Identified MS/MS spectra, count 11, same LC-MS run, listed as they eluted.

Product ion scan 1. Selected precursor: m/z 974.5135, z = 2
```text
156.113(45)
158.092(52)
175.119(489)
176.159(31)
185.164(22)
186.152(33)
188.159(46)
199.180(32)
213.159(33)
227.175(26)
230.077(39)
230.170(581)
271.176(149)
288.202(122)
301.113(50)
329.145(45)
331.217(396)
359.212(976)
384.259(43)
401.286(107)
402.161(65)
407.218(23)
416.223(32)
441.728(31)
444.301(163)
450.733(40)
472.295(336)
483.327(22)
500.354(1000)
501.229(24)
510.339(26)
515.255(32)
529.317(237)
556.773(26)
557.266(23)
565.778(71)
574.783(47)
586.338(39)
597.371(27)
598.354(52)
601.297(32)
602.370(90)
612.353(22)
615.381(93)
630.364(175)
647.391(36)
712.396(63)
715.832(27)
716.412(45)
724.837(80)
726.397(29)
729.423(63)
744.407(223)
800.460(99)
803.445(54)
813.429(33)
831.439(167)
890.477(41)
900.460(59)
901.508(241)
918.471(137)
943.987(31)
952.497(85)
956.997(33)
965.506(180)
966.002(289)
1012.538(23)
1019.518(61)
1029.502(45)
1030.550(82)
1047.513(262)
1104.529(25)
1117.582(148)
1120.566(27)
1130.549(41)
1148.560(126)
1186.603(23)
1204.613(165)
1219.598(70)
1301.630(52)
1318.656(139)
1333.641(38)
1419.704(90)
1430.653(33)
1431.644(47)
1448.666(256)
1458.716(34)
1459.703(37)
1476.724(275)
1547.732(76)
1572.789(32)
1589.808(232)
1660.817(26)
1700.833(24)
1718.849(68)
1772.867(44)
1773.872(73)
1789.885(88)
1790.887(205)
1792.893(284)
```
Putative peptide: (tmt)-ELGTNSSETANDVILR
Probability: 99%
Fragment annotation: 175.12 is y1, 288.20 is y2, 401.29 is y3, 500.35 is y4, 615.38 is y5, 729.42 is y6, 800.46 is y7, 901.51 is y8, 1030.55 is y9, 1117.58 is y10, 1204.61 is y11, 1318.66 is y12, 1419.70 is y13, 1476.72 is y14, 1589.81 is y15, 359.21 is b1, 472.30 is b2, 529.32 is b3, 630.36 is b4, 744.41 is b5, 831.44 is b6, 918.47 is b7, 1047.51 is b8, 1148.56 is b9, 1219.60 is b10, 1333.64 is b11, 1448.67 is b12, 1547.73 is b13, 1660.82 is b14, 158.09 is y1-NH3, 271.18 is y2-NH3, 384.26 is y3-NH3, 483.33 is y4-NH3, 597.37 is y5-H2O, 598.35 is y5-NH3, 712.40 is y6-NH3, 1012.54 is y9-H2O, 1186.60 is y11-H2O, 1301.63 is y12-NH3, 1458.72 is y14-H2O, 1459.70 is y14-NH3, 1572.79 is y15-NH3, 612.35 is b4-H2O, 726.40 is b5-H2O, 813.43 is b6-H2O, 900.46 is b7-H2O, 1029.50 is b8-H2O, 1130.55 is b9-H2O, 1430.65 is b12-H2O, 1431.64 is b12-NH3, 331.22 is a1, 444.30 is a2, 602.37 is a4, 716.41 is a5, 803.45 is a6, 890.48 is a7, 1019.52 is a8, 1120.57 is a9, 965.51 is precursor-H2O++, 966.00 is precursor-NH3++, 185.16 is VI-CO internal, 199.18 is IL-CO internal, 213.16 is VI internal, 227.18 is IL internal, 230.08 is ND internal, 301.11 is AND internal, 329.15 is NDV internal, 402.16 is TAND internal, 230.17 is tag ion

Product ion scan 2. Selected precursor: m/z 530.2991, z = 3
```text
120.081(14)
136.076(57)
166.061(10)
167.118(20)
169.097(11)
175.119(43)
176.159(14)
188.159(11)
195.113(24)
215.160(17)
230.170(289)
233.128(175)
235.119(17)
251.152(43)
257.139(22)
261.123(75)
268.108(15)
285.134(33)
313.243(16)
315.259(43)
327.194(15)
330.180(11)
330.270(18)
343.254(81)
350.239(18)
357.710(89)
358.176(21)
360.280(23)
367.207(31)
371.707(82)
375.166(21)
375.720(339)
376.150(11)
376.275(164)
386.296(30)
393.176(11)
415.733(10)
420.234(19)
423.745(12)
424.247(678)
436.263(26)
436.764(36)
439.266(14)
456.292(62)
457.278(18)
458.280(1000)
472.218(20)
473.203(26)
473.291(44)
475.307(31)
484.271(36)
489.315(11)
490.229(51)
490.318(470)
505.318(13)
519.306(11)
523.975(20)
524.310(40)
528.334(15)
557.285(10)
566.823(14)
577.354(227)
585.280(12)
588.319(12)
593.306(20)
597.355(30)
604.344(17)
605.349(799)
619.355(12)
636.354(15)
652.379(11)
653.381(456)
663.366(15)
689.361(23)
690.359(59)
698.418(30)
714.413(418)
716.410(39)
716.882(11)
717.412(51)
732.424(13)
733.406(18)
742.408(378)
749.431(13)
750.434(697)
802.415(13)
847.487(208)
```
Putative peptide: (tmt)-LDFHPPYNK(tmt)
Probability: 99%
Fragment annotation: 376.28 is y1, 490.32 is y2, 653.38 is y3, 327.19 is y3++, 750.43 is y4, 375.72 is y4++, 847.49 is y5, 424.25 is y5++, 343.25 is b1, 458.28 is b2, 605.35 is b3, 742.41 is b4, 371.71 is b4++, 420.23 is b5++, 473.29 is y2-NH3, 636.35 is y3-NH3, 732.42 is y4-H2O, 733.41 is y4-NH3, 367.21 is y4-NH3++, 415.73 is y5-NH3++, 315.26 is a1, 577.35 is a3, 714.41 is a4, 167.12 is PP-CO internal, 195.11 is PP internal, 233.13 is PY-CO internal, 235.12 is HP internal, 257.14 is FH-CO internal, 261.12 is PY internal, 285.13 is FH internal, 358.18 is PPY internal, 375.17 is PYN internal, 472.22 is PPYN internal, 120.08 is Imm-F, 136.08 is Imm-Y, 230.17 is tag ion

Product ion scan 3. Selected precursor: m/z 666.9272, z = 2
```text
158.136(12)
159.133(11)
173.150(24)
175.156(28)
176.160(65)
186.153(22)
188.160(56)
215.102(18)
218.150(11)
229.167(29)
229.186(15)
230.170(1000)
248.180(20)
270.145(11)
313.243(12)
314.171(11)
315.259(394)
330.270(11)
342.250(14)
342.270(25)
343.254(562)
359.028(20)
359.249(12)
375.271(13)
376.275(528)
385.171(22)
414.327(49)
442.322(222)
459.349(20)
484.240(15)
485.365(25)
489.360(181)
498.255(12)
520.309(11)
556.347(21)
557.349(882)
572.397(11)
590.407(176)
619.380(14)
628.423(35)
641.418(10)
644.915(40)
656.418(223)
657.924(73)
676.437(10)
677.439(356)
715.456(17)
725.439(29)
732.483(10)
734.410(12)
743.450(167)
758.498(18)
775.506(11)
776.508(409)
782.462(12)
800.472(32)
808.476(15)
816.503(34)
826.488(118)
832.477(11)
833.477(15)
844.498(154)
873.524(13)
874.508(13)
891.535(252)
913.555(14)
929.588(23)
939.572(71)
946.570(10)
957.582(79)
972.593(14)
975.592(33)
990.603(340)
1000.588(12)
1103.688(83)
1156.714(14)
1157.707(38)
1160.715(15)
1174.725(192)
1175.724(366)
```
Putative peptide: (tmt)-IVDVSTIK(tmt)
Probability: 99%
Fragment annotation: 376.28 is y1, 489.36 is y2, 590.41 is y3, 677.44 is y4, 776.51 is y5, 891.54 is y6, 990.60 is y7, 343.25 is b1, 442.32 is b2, 557.35 is b3, 656.42 is b4, 743.45 is b5, 844.50 is b6, 957.58 is b7, 359.25 is y1-NH3, 572.40 is y3-H2O, 758.50 is y5-H2O, 873.52 is y6-H2O, 874.51 is y6-NH3, 972.59 is y7-H2O, 725.44 is b5-H2O, 826.49 is b6-H2O, 939.57 is b7-H2O, 315.26 is a1, 414.33 is a2, 628.42 is a4, 715.46 is a5, 816.50 is a6, 929.59 is a7, 657.92 is precursor-H2O++, 215.10 is VD internal, 314.17 is VDV internal, 230.17 is tag ion

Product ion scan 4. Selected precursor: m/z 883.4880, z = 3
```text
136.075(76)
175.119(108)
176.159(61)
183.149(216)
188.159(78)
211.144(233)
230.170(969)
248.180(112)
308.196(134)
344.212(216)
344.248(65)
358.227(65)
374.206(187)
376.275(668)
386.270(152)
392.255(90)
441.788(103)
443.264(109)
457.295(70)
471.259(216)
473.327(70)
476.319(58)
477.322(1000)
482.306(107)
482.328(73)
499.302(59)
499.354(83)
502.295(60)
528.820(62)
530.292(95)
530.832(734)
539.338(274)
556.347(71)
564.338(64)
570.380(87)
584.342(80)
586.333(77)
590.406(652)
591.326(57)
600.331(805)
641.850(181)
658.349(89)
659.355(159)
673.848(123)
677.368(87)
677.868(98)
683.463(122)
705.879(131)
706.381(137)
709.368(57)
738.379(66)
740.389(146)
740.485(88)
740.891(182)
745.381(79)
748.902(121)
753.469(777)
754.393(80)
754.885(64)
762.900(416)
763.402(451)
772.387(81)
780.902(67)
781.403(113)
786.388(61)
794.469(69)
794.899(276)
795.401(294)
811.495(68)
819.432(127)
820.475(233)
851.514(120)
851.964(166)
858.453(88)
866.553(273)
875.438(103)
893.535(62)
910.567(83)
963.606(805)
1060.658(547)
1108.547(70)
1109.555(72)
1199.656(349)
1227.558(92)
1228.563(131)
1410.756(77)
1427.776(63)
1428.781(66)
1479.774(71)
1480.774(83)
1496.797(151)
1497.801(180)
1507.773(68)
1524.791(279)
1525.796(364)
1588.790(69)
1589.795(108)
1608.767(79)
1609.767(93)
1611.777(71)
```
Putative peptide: (tmt)-RLPNTVSSDM(ox)AGNPPLYITK(tmt)
Probability: 99%
Fragment annotation: 376.28 is y1, 477.32 is y2, 590.41 is y3, 753.47 is y4, 866.55 is y5, 963.61 is y6, 482.31 is y6++, 1060.66 is y7, 530.83 is y7++, 386.27 is b1, 499.35 is b2, 811.50 is b5, 910.57 is b6, 499.30 is b7++, 1199.66 is b9, 600.33 is b9++, 673.85 is b10++, 709.37 is b11++, 1588.79 is b13, 794.90 is b13++, 482.33 is b2-NH3, 794.47 is b5-NH3, 893.54 is b6-NH3, 591.33 is b9-H2O++, 1410.76 is b12-CH4SO, 1524.79 is b13-CH4SO, 786.39 is b13-NH3++, 183.15 is LP-CO internal, 211.14 is LP internal, 308.20 is PPL internal, 374.21 is PLY internal, 471.26 is PPLY internal, 584.34 is PPLYI internal, 136.08 is Imm-Y, 230.17 is tag ion, 795.40 is b13++ isotope, 1525.80 is b13-CH4SO isotope, 1589.80 is b13 isotope

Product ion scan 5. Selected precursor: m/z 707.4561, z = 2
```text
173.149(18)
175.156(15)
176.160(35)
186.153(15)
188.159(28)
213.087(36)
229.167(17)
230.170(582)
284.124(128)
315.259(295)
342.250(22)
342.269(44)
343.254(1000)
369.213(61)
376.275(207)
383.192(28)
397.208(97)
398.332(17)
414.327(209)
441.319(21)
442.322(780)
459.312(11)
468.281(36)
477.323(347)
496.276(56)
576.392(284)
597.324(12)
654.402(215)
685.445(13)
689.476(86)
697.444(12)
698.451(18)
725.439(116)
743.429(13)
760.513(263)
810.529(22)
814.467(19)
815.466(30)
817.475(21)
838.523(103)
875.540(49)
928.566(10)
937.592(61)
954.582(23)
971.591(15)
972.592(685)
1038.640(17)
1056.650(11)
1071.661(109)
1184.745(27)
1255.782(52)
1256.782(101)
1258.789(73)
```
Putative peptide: (tmt)-LVPDAIVTK(tmt)
Probability: 99%
Fragment annotation: 376.28 is y1, 477.32 is y2, 576.39 is y3, 689.48 is y4, 760.51 is y5, 875.54 is y6, 972.59 is y7, 1071.66 is y8, 343.25 is b1, 442.32 is b2, 654.40 is b4, 725.44 is b5, 838.52 is b6, 937.59 is b7, 1038.64 is b8, 459.31 is y2-H2O, 954.58 is y7-H2O, 315.26 is a1, 414.33 is a2, 697.44 is a5, 810.53 is a6, 698.45 is precursor-H2O++, 213.09 is PD internal, 284.12 is PDA internal, 383.19 is VPDA internal, 397.21 is PDAI internal, 496.28 is PDAIV internal, 597.32 is PDAIVT internal, 230.17 is tag ion

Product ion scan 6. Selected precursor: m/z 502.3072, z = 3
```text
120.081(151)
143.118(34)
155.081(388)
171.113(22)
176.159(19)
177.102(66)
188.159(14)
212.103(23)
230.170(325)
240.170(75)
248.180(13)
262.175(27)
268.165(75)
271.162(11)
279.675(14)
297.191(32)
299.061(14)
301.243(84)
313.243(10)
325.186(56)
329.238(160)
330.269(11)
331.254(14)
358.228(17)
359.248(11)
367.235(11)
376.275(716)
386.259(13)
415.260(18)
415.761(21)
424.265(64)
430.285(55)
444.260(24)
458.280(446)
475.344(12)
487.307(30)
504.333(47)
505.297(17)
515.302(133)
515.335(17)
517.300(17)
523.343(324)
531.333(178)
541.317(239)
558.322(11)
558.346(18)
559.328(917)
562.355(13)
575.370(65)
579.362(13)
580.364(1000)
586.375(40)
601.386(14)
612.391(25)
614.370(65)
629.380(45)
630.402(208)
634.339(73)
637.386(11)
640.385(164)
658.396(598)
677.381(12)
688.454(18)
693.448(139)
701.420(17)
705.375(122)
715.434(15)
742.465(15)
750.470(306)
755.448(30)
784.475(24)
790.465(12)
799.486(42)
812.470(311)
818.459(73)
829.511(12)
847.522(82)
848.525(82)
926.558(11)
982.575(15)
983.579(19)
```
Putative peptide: (tmt)-VETVPGLGFK(tmt)
Probability: 99%
Fragment annotation: 376.28 is y1, 523.34 is y2, 262.18 is y2++, 580.36 is y3, 693.45 is y4, 750.47 is y5, 847.52 is y6, 424.27 is y6++, 329.24 is b1, 458.28 is b2, 559.33 is b3, 658.40 is b4, 755.45 is b5, 812.47 is b6, 982.58 is b8, 359.25 is y1-NH3, 562.36 is y3-H2O, 541.32 is b3-H2O, 640.39 is b4-H2O, 301.24 is a1, 430.29 is a2, 531.33 is a3, 630.40 is a4, 784.48 is a6, 143.12 is GL-CO internal, 155.08 is PG internal, 171.11 is GL internal, 268.17 is PGL internal, 325.19 is PGLG internal, 367.24 is VPGL internal, 120.08 is Imm-F, 230.17 is tag ion, 848.53 is y6 isotope
Likely also present: (tmt)-QFEALLAQK(tmt)/3 at m/z 502.64, with 504.33 is y2, 505.30 is b2, 575.37 is y3, 634.34 is b3, 688.45 is y4, 705.38 is b4, 818.46 is b5

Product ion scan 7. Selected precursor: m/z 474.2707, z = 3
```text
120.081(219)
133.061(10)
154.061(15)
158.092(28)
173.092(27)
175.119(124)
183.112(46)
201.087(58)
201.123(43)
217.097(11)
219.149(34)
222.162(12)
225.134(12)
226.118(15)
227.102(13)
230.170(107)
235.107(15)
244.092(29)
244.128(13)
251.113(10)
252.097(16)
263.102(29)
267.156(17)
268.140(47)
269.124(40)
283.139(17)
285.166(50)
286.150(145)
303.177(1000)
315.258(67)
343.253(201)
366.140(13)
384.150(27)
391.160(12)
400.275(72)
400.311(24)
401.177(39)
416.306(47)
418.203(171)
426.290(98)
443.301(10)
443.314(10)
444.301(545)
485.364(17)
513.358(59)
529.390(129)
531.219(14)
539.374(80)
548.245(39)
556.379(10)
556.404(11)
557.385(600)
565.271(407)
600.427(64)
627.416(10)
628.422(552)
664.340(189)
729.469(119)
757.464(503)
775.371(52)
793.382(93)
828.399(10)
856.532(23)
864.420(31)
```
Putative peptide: (tmt)-LTLAEVFDQR
Probability: 99%
Fragment annotation: 175.12 is y1, 303.18 is y2, 418.20 is y3, 565.27 is y4, 283.14 is y4++, 664.34 is y5, 793.38 is y6, 864.42 is y7, 343.25 is b1, 444.30 is b2, 557.39 is b3, 628.42 is b4, 757.46 is b5, 856.53 is b6, 158.09 is y1-NH3, 285.17 is y2-H2O, 286.15 is y2-NH3, 401.18 is y3-NH3, 548.25 is y4-NH3, 775.37 is y6-H2O, 426.29 is b2-H2O, 539.37 is b3-H2O, 315.26 is a1, 416.31 is a2, 529.39 is a3, 600.43 is a4, 729.47 is a5, 173.09 is AE-CO internal, 201.09 is AE internal, 235.11 is FD-CO internal, 244.09 is DQ internal, 263.10 is FD internal, 391.16 is FDQ internal, 120.08 is Imm-F, 230.17 is tag ion

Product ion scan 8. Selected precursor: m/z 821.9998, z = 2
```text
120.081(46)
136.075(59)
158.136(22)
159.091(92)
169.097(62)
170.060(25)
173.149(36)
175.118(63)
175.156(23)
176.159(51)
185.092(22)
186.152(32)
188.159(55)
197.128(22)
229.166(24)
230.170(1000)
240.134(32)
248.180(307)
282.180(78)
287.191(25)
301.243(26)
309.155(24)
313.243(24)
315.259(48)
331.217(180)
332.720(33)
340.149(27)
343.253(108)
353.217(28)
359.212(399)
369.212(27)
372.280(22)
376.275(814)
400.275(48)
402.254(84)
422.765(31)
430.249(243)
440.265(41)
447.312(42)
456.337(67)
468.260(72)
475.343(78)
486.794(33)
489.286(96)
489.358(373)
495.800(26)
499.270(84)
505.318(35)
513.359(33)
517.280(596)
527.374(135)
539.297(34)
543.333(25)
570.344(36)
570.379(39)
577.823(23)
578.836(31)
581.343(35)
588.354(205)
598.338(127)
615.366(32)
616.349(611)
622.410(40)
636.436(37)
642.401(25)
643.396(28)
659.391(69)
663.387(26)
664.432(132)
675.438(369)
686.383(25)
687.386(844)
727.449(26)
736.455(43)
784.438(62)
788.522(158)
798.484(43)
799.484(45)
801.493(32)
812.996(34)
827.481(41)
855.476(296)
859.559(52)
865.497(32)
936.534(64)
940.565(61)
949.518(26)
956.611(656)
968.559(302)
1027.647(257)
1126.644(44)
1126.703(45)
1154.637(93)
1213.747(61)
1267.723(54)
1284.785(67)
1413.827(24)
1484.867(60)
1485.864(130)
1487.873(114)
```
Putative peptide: (tmt)-EASVAPALWLK(tmt)
Probability: 99%
Fragment annotation: 376.28 is y1, 489.36 is y2, 675.44 is y3, 788.52 is y4, 859.56 is y5, 956.61 is y6, 1027.65 is y7, 1213.75 is y9, 1284.79 is y10, 359.21 is b1, 430.25 is b2, 517.28 is b3, 616.35 is b4, 687.39 is b5, 784.44 is b6, 855.48 is b7, 968.56 is b8, 1154.64 is b9, 1267.72 is b10, 499.27 is b3-H2O, 598.34 is b4-H2O, 331.22 is a1, 402.25 is a2, 489.29 is a3, 588.35 is a4, 659.39 is a5, 827.48 is a7, 940.57 is a8, 1126.64 is a9, 813.00 is precursor-H2O++, 169.10 is AP internal, 240.13 is APA internal, 282.18 is PAL internal, 353.22 is APAL internal, 468.26 is PALW internal, 581.34 is PALWL internal, 159.09 is Imm-W, 230.17 is tag ion

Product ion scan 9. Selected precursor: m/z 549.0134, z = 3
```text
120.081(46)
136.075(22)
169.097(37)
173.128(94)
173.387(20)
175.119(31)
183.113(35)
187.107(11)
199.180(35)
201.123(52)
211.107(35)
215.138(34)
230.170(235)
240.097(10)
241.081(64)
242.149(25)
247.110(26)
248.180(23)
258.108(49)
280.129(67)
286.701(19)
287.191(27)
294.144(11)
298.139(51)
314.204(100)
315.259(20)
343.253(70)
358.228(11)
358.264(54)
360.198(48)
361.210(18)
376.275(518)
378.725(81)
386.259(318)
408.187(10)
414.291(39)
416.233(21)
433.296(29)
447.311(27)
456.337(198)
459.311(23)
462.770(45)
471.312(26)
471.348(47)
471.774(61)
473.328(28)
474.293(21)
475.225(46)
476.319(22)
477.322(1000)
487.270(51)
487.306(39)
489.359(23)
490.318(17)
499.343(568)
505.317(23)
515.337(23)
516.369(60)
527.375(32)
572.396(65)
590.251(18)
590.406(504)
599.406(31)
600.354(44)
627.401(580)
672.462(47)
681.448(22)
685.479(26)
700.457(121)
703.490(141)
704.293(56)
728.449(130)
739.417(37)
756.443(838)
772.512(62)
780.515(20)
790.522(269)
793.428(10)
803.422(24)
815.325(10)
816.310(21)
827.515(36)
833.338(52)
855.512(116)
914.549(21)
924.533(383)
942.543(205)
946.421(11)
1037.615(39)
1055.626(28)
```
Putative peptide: (tmt)-GVIQEVSLLTK(tmt)
Probability: 99%
Fragment annotation: 376.28 is y1, 477.32 is y2, 590.41 is y3, 703.49 is y4, 790.52 is y5, 287.19 is b1, 386.26 is b2, 499.34 is b3, 627.40 is b4, 756.44 is b5, 855.51 is b6, 942.54 is b7, 1055.63 is b8, 459.31 is y2-H2O, 572.40 is y3-H2O, 286.70 is y3-H2O++, 685.48 is y4-H2O, 772.51 is y5-H2O, 739.42 is b5-NH3, 924.53 is b7-H2O, 1037.62 is b8-H2O, 358.26 is a2, 471.35 is a3, 599.41 is a4, 728.45 is a5, 827.52 is a6, 914.55 is a7, 169.10 is VS-H2O internal, 173.13 is SL-CO internal, 183.11 is SL-H2O internal, 187.11 is VS internal, 201.12 is SL internal, 215.14 is LT internal, 240.10 is QE-H2O internal, 242.15 is IQ internal, 258.11 is QE internal, 314.20 is SLL internal, 230.17 is tag ion

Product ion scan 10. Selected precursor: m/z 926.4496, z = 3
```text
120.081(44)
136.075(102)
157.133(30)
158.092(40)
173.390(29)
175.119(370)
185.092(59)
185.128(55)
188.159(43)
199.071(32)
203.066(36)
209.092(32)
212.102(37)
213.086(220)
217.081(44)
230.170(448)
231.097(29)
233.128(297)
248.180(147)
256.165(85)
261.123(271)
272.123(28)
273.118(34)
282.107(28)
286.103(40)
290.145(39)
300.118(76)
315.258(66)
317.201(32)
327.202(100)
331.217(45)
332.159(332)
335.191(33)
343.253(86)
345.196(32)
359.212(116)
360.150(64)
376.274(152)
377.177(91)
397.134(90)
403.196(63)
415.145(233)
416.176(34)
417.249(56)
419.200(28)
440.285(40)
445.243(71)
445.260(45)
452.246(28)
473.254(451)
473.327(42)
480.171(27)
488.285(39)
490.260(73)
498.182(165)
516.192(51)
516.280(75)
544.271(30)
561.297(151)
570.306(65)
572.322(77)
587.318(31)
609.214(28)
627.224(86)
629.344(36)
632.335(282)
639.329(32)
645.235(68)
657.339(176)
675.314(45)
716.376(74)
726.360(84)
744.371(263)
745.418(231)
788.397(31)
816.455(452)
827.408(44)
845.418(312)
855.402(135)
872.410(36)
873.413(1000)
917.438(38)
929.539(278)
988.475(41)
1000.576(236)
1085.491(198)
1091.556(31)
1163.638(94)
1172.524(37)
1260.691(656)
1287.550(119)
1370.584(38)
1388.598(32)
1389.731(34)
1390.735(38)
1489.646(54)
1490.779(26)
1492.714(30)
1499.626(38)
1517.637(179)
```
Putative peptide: (tmt)-ENPSSEPDSDTEPYAIAIAAISDR
Probability: 99%
Fragment annotation: 175.12 is y1, 290.15 is y2, 377.18 is y3, 490.26 is y4, 561.30 is y5, 632.34 is y6, 745.42 is y7, 816.46 is y8, 929.54 is y9, 1000.58 is y10, 1163.64 is y11, 1260.69 is y12, 1389.73 is y13, 1490.78 is y14, 359.21 is b1, 473.25 is b2, 570.31 is b3, 657.34 is b4, 744.37 is b5, 873.41 is b6, 1085.49 is b8, 1172.52 is b9, 1287.55 is b10, 1388.60 is b11, 1517.64 is b12, 158.09 is y1-NH3, 273.12 is y2-NH3, 360.15 is y3-NH3, 544.27 is y5-NH3, 639.33 is b4-H2O, 726.36 is b5-H2O, 855.40 is b6-H2O, 1370.58 is b11-H2O, 1499.63 is b12-H2O, 331.22 is a1, 445.26 is a2, 629.34 is a4, 716.38 is a5, 845.42 is a6, 1489.65 is a12, 157.13 is AI-CO internal, 185.09 is PS internal, 185.13 is AI internal, 199.07 is SE-H2O internal, 203.07 is DS internal, 212.10 is NP internal, 213.09 is PD internal, 217.08 is SE internal, 231.10 is TE internal, 233.13 is PY-CO internal, 256.17 is AIA internal, 261.12 is PY internal, 272.12 is PSS internal, 282.11 is PDS-H2O internal, 300.12 is PDS internal, 327.20 is AIAA internal, 332.16 is PYA internal, 415.15 is PDSD internal, 445.24 is PYAI internal, 516.19 is PDSDT internal, 516.28 is PYAIA internal, 645.24 is PDSDTE internal, 136.08 is Imm-Y, 230.17 is tag ion, 1390.74 is y13 isotope

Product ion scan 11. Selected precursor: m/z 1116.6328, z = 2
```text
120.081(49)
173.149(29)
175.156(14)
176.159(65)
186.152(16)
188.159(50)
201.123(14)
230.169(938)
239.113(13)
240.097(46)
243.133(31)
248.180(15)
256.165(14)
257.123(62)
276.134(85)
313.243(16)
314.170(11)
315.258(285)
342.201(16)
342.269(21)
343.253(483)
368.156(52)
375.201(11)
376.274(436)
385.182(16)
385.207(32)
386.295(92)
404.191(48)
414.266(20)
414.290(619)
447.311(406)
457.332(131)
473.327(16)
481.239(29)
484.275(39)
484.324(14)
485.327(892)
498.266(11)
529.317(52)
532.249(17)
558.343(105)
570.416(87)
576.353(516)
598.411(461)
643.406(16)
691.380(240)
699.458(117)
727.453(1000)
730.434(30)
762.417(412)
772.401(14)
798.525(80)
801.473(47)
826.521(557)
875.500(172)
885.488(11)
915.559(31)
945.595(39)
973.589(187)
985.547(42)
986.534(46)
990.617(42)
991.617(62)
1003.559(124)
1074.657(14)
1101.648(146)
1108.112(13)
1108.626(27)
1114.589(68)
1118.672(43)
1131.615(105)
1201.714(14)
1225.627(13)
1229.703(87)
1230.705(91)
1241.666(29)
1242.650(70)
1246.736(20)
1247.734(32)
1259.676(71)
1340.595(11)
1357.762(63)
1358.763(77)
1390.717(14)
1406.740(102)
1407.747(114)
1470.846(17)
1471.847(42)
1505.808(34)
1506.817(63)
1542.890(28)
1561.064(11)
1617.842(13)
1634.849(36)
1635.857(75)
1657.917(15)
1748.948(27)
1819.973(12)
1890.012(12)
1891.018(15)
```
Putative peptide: (tmt)-LAAIEVFQQQIADEAK(tmt)
Probability: 99%
Fragment annotation: 376.27 is y1, 447.31 is y2, 576.35 is y3, 691.38 is y4, 762.42 is y5, 875.50 is y6, 1003.56 is y7, 1131.62 is y8, 1259.68 is y9, 1406.74 is y10, 1505.81 is y11, 1634.85 is y12, 1890.01 is y15, 343.25 is b1, 414.29 is b2, 485.33 is b3, 598.41 is b4, 727.45 is b5, 826.52 is b6, 973.59 is b7, 1101.65 is b8, 1229.70 is b9, 1357.76 is b10, 1470.85 is b11, 558.34 is y3-H2O, 985.55 is y7-H2O, 986.53 is y7-NH3, 1114.59 is y8-NH3, 1241.67 is y9-H2O, 1242.65 is y9-NH3, 315.26 is a1, 386.30 is a2, 457.33 is a3, 570.42 is a4, 699.46 is a5, 798.53 is a6, 945.60 is a7, 1201.71 is a9, 1108.11 is precursor-NH3++, 243.13 is IE internal, 256.17 is AAI internal, 257.12 is QQ internal, 276.13 is FQ internal, 314.17 is AIE internal, 342.20 is IEV internal, 375.20 is VFQ internal, 385.18 is QQQ internal, 385.21 is AAIE internal, 404.19 is FQQ internal, 498.27 is QQQI internal, 532.25 is FQQQ internal, 120.08 is Imm-F, 230.17 is tag ion, 1230.71 is b9 isotope, 1358.76 is b10 isotope, 1407.75 is y10 isotope, 1506.82 is y11 isotope, 1891.02 is y15 isotope

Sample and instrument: This one is from Drosophila melanogaster. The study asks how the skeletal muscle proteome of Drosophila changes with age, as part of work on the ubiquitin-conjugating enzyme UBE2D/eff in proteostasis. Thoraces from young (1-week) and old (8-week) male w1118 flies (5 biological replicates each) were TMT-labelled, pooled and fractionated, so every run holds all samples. Recorded for this sample: run type: fraction series; strain: w1118; material: thorax (skeletal muscle), male; mixed conditions: age 1 week and 8 weeks; fraction: 2. Proteolysis was carried out with trypsin. Peptides were fragmented with HCD and the spectra were recorded on Orbitrap Fusion.